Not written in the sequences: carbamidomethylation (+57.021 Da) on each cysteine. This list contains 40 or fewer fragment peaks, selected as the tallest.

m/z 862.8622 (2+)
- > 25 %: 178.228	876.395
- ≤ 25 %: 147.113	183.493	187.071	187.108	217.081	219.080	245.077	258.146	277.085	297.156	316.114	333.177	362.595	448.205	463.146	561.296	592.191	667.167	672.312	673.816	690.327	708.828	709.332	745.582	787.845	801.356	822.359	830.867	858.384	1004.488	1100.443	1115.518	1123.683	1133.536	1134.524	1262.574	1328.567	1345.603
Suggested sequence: DEAM(ox)EEKGEEIDGEK, probability 99%
Modifications: oxidation on M4; Formula: C68H109N17O33S; Theoretical neutral mass: 1723.7094 Da; Precursor error: +0.2 ppm; Matched intensity: 56%; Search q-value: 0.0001; Precursor neutral mass: 1723.710 Da; Order not shown by the fragments: D1-E2, G8-E9, E10-I11, G13-E14
Fragment annotation:
m/z 147.113: y1
m/z 187.071: int GE
m/z 217.081: a2
m/z 219.080: int AM(ox)
m/z 245.077: b2
m/z 258.146: y2-H2O
m/z 277.085: int M(ox)E
m/z 316.114: b3
m/z 333.177: y3
m/z 448.205: y4
m/z 463.146: b4
m/z 592.191: b5
m/z 690.327: y6
m/z 801.356: y7-H2O
m/z 830.867: precursor-CH4SO 2+
m/z 858.384: y8-H2O
m/z 876.395: y8
m/z 1004.488: y9
m/z 1100.443: b10-CH4SO
m/z 1115.518: y10-H2O
m/z 1133.536: y10
m/z 1262.574: y11
m/z 1345.603: y12-CH4SO

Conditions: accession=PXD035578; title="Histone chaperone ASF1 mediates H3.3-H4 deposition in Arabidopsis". The sample was sourced from Arabidopsis thaliana. The sample: strain: Col-0; method: IP-MS, 140 min gradient, Orbitrap. Proteins were digested with trypsin. How were the ions fragmented? By HCD.